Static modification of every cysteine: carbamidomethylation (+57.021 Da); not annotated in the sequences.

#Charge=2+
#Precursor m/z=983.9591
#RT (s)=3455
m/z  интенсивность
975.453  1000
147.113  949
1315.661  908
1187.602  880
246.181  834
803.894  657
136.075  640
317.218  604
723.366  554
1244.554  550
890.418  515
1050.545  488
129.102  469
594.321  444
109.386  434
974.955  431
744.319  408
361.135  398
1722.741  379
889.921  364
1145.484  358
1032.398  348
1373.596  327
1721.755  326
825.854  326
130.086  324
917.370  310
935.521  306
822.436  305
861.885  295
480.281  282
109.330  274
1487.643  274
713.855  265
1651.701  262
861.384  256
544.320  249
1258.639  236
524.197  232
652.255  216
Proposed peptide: STGDYQGAHDLVENYAVK
Assignment confidence: near certain, 99%
Precursor mass error: -1.6 ppm
Bond coverage: 15 of 17
Measured neutral mass: 1965.904 Da
Residues whose order the peaks leave open: S1-T2, G3-D4
Labelled peaks: 147.113 y1; 246.181 y2; 317.218 y3; 480.281 y4; 594.321 y5; 723.366 y6; 822.436 y7; 935.521 y8; 1050.545 y9; 1187.602 y10; 1258.639 y11; 1315.661 y12; 803.894 y14++; 889.921 y16++; 361.135 b4; 524.197 b5; 652.255 b6; 917.370 b9; 1032.398 b10; 1145.484 b11; 1244.554 b12; 1373.596 b13; 1487.643 b14; 744.319 b14++; 825.854 b15++; 129.102 y1-H2O; 130.086 y1-NH3; 713.855 y13-NH3++; 974.955 parent-H2O++; 975.453 parent-NH3++; 136.075 imm Y; 890.418 y16++ iso1

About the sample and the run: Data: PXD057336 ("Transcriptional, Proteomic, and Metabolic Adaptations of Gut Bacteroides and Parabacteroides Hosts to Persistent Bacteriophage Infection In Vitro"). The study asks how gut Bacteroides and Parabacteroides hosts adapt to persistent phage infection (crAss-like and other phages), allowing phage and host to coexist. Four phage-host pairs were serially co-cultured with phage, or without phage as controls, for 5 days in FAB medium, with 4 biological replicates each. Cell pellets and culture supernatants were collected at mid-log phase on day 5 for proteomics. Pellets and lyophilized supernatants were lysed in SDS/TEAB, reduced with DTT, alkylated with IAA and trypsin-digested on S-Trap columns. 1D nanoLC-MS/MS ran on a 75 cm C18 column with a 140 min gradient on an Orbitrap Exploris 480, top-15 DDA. The digestion used trypsin. Peptides were fragmented with HCD and the spectra were recorded on Orbitrap Exploris 480.